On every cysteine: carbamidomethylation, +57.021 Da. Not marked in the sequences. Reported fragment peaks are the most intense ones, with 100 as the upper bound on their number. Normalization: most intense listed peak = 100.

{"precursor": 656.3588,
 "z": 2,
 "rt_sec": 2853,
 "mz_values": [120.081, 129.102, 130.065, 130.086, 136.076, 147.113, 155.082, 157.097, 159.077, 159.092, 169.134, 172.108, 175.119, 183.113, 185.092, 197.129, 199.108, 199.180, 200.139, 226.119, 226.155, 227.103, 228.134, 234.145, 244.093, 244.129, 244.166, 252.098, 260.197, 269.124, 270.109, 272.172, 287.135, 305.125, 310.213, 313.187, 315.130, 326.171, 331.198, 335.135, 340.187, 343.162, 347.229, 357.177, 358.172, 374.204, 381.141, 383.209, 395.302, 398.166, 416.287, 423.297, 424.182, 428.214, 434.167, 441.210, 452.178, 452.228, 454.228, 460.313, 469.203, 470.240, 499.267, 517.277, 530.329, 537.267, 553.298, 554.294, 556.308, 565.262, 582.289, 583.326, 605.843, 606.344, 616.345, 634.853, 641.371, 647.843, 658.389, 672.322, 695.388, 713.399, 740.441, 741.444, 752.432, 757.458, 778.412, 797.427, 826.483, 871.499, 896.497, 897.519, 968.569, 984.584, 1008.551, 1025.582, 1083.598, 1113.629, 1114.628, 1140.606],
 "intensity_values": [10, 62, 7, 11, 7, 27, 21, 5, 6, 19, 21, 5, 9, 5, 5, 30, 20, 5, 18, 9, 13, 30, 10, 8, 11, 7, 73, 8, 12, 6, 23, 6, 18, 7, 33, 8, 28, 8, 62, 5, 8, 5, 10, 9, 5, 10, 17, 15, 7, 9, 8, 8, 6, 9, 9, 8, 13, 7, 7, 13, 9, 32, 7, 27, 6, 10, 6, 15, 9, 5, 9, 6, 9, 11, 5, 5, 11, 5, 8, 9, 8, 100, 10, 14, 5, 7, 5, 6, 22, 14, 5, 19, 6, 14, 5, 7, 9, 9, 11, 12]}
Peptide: (carb)-KDQALPVWSPK, probability 0.99
PTMs: carbamylation on the N-terminus | Chemical formula: C60H94N16O17 | Explained intensity: 51% | Protein: TRAF3-interacting JNK-activating modulator (TRAF3IP3, Q9Y228) | Organism: Homo sapiens | Neutral mass: 1310.703 Da | Order not fixed by the main ion series: none
What each peak is: 147.11 = y1; 244.17 = y2; 331.20 = y3; 517.28 = y4; 616.35 = y5; 713.40 = y6; 826.48 = y7; 897.52 = y8; 1025.58 = y9; 1140.61 = y10; 172.11 = b1; 287.14 = b2; 129.10 = y1-H2O; 130.09 = y1-NH3; 226.16 = y2-H2O; 313.19 = y3-H2O; 499.27 = y4-H2O; 695.39 = y6-H2O; 1008.55 = y9-NH3; 269.12 = b2-H2O; 270.11 = b2-NH3; 398.17 = b3-NH3; 469.20 = b4-NH3; 582.29 = b5-NH3; 778.41 = b7-NH3; 647.84 = prec-NH3++; 310.21 = int(LPV); 315.13 = int(DQA); 383.21 = int(PVW); 428.21 = int(DQAL); 470.24 = int(PVWS); 159.09 = imm. W

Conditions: Organism of origin: Homo sapiens. The peptides come from proteins digested with trypsin. Fragmentation method: HCD.